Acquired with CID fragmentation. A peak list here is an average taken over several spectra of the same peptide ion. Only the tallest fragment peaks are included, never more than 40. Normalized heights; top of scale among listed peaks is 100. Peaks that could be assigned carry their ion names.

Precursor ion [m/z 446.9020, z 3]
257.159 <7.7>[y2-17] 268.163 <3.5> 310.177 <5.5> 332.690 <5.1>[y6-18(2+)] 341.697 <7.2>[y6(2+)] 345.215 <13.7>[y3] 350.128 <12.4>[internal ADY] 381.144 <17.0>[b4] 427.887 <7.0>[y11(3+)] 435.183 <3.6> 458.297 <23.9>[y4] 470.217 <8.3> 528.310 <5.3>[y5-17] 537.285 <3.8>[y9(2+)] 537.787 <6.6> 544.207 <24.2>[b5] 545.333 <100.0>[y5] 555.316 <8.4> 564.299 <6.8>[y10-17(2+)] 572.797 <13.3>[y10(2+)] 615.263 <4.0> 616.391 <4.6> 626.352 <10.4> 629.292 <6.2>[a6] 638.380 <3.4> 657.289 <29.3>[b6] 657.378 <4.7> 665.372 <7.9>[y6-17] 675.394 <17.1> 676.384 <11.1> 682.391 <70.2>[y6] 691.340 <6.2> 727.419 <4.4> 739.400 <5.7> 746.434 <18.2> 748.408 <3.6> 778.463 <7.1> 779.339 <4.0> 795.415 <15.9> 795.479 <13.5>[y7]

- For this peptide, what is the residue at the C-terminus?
  R (arginine).

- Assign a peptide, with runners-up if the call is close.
  GHADYLHSIAVR
P(correct): 0.99